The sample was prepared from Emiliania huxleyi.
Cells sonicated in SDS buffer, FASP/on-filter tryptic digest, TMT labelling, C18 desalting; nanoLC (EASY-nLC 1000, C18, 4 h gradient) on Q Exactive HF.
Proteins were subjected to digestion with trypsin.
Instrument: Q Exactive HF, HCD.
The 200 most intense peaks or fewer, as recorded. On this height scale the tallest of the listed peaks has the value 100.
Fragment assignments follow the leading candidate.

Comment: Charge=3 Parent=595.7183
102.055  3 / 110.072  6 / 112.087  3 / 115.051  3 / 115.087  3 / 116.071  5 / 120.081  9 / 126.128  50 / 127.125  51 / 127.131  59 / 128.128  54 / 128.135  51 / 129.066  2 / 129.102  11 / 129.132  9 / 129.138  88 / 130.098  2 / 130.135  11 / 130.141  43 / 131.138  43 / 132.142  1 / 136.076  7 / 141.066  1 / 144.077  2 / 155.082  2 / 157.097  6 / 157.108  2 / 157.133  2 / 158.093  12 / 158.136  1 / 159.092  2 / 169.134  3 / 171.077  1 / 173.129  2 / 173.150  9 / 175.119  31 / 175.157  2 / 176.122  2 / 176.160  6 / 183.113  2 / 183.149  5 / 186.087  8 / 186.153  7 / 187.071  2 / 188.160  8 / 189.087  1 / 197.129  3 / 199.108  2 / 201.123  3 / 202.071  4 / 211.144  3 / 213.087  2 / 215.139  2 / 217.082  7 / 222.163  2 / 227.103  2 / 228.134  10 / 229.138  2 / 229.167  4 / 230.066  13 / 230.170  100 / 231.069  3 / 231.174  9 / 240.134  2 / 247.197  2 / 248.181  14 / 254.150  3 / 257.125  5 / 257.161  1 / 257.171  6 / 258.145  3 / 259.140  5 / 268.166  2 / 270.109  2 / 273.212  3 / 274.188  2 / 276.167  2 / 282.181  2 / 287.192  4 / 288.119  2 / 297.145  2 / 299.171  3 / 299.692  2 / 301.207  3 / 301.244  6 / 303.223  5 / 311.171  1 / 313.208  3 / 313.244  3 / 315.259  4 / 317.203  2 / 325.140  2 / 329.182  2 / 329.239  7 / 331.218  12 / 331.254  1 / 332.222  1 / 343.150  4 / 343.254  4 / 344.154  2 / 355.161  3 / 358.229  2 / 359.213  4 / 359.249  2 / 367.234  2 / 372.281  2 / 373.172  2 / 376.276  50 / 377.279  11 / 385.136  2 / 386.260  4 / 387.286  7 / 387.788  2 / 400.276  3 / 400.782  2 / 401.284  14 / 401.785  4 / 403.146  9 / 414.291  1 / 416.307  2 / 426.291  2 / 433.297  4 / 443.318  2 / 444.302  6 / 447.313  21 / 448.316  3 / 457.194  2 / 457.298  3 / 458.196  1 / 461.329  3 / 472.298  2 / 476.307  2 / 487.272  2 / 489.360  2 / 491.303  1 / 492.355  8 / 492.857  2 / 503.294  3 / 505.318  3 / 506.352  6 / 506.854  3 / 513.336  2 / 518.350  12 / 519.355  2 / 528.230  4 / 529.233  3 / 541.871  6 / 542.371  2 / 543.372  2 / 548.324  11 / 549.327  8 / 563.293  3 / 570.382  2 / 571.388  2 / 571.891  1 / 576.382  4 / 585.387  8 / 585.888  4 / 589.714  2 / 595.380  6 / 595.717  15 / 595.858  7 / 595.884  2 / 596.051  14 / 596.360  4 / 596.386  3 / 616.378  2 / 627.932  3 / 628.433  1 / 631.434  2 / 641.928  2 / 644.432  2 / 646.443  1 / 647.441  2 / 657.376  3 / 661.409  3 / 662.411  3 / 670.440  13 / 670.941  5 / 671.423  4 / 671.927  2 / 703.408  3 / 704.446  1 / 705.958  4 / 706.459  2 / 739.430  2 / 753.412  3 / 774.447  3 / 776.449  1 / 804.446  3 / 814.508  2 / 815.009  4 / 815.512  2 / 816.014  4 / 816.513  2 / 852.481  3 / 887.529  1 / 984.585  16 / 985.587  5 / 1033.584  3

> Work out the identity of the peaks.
[(175.119, "y1 +R"), (276.167, "y2 +T"), (503.294, "y5 +GAV"), (616.378, "y6 +L"), (703.408, "y7 +S"), (774.447, "y8 +A"), (887.529, "y9 +I"), (984.585, "y10 +P"), (671.423, "y11^2 +K(tmt)"), (331.218, "b1 +(tmt)-T"), (444.302, "b2 +I"), (401.284, "b3^2 +K(tmt)"), (506.352, "b5^2 +PI"), (541.871, "b6^2 +A"), (585.387, "b7^2 +S"), (641.928, "b8^2 +L"), (670.440, "b9^2 +G"), (705.958, "b10^2 +A"), (157.108, "y1-18"), (158.093, "y1-17"), (259.140, "y2-17"), (426.291, "b2-18"), (576.382, "b7-18^2"), (303.223, "a1"), (416.307, "a2"), (589.714, "prec-18^3"), (595.717, "prec^3"), (228.134, "internal GAV"), (240.134, "internal SLG-18"), (258.145, "internal SLG"), (282.181, "internal PIA"), (329.182, "internal ASLG"), (112.087, "imm. R-17"), (230.170, "cleaved tag"), (126.128, "reporter ion"), (127.125, "reporter ion"), (127.131, "reporter ion"), (128.128, "reporter ion"), (128.135, "reporter ion"), (129.132, "reporter ion"), (129.138, "reporter ion"), (130.135, "reporter ion"), (130.141, "reporter ion"), (131.138, "reporter ion"), (132.142, "reporter ion isotope"), (176.122, "y1 isotope"), (229.138, "internal GAV isotope"), (231.174, "cleaved tag isotope"), (332.222, "b1 isotope"), (401.785, "b3^2 isotope"), (506.854, "b5^2 isotope"), (542.371, "b6^2 isotope"), (585.888, "b7^2 isotope"), (596.051, "prec^3 isotope"), (596.386, "prec^3 2nd isotope"), (670.941, "b9^2 isotope"), (671.927, "y11^2 isotope"), (706.459, "b10^2 isotope"), (985.587, "y10 isotope")]

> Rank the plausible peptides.
* (tmt)-TIK(tmt)PIASLGAVTR - very strong, 99%

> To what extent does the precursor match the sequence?
Compared with the calculated m/z (595.7169), the error amounts to +2.3 ppm.

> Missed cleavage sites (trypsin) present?
No site was missed.

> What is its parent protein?
Apple domain-containing protein (EMIHUDRAFT_97208, R1B7V8), residues 74 to 86.

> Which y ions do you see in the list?
y1, y2, y5, y6, y7, y8, y9, y10 and y11.